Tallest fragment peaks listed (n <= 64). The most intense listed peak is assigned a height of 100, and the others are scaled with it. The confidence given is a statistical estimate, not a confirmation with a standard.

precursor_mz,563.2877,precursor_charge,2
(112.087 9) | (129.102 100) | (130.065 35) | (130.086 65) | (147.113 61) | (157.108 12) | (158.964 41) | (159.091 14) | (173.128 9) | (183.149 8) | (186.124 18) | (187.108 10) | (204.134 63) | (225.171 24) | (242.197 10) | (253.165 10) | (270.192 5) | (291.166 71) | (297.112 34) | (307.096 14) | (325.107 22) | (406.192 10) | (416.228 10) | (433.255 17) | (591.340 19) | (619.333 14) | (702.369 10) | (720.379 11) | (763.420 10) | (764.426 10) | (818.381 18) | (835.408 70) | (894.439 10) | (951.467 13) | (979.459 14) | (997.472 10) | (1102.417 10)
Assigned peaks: 112.087 is Imm-R-NH3; 129.102 is y1-H2O; 130.086 is y1-NH3; 147.113 is y1; 159.091 is Imm-W; 186.124 is y2-H2O; 187.108 is y2-NH3; 204.134 is y2; 242.197 is a2; 253.165 is b2-NH3; 270.192 is b2; 291.166 is y3; 406.192 is y4; 416.228 is b3-NH3; 433.255 is b3; 591.340 is a4; 619.333 is b4; 702.369 is b5-H2O; 720.379 is b5; 818.381 is b6-NH3; 835.408 is b6; 951.467 is a8; 979.459 is b8
Best hit: RIYWTDSGK (firm, 99%)
Modifications: none | Elemental formula: C51H76N14O15 | Monoisotopic mass: 1124.5615 Da | Share of listed intensity explained: 72% | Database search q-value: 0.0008 | Order not fixed by the main ion series: R1-I2

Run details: The biological material was derived from Rattus norvegicus. Sample conditions: method: nanoLC-MS/MS, data-dependent acquisition, label-free. Digested with trypsin.